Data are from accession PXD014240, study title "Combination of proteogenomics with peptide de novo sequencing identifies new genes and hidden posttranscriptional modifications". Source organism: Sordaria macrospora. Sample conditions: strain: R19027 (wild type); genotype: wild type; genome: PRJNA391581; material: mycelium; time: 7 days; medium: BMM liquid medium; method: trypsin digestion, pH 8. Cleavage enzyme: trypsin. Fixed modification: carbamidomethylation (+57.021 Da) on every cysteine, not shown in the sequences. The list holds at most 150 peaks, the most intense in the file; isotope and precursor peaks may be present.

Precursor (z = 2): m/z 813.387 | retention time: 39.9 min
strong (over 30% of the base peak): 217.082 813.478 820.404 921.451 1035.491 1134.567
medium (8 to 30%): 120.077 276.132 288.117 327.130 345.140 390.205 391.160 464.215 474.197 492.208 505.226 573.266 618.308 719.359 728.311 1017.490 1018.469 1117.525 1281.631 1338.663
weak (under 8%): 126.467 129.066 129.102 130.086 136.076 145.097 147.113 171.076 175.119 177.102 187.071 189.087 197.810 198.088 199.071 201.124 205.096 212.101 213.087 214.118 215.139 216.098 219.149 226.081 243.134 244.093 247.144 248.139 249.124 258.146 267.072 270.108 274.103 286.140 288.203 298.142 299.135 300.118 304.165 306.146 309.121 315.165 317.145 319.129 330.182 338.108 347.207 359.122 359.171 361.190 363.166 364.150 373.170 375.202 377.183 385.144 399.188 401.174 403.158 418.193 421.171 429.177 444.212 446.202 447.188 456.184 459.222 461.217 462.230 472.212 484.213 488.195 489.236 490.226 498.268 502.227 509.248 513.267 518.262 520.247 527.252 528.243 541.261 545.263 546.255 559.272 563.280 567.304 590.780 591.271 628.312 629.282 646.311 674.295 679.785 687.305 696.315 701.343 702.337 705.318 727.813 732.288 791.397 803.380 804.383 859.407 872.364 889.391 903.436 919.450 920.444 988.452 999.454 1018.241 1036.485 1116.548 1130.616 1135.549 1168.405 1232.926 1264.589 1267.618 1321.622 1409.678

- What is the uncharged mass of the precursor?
  Applying (m/z − 1.00728) × 2 yields 1624.759 Da.

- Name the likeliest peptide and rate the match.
  TDAGFVNTTTLDNEK
P(correct): 99%
Not ruled out: nothing close

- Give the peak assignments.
  147.11 y1, 390.21 y3, 505.23 y4, 618.31 y5, 719.36 y6, 820.40 y7, 921.45 y8, 1035.49 y9, 1134.57 y10, 1281.63 y11, 1338.66 y12, 1409.68 y13, 217.08 b2, 288.12 b3, 345.14 b4, 492.21 b5, 591.27 b6, 705.32 b7, 129.10 y1-H2O, 130.09 y1-NH3, 258.15 y2-H2O, 373.17 y3-NH3, 488.20 y4-NH3, 701.34 y6-H2O, 702.34 y6-NH3, 803.38 y7-NH3, 903.44 y8-H2O, 1017.49 y9-H2O, 1018.47 y9-NH3, 509.25 y9-H2O^2, 1116.55 y10-H2O, 1117.53 y10-NH3, 559.27 y10-NH3^2, 1264.59 y11-NH3, 1321.62 y12-NH3, 199.07 b2-H2O, 270.11 b3-H2O, 327.13 b4-H2O, 474.20 b5-H2O, 573.27 b6-H2O, 687.31 b7-H2O, 889.39 b9-H2O, 189.09 a2, 317.15 a4, 464.22 a5, 563.28 a6, 129.07 AG internal, 177.10 GF-CO internal, 187.07 DA internal, 198.09 NT-H2O internal, 205.10 GF internal, 214.12 VN internal, 215.14 TL internal, 216.10 NT internal, 219.15 FV-CO internal, 226.08 NE-H2O internal, 244.09 NE internal, 247.14 FV internal, 276.13 AGF internal, 304.17 GFV internal, 315.17 VNT internal, 359.12 DNE internal, 375.20 AGFV internal, 391.16 DAGF internal, 418.19 NTTT internal, 444.21 TLDN internal, 804.38 y7-NH3 M+1

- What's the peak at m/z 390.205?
  m/z 390.205: y3, the last 3 residues (NEK), charge 1+.

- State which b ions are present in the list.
  b2, b3, b4, b5, b6 and b7.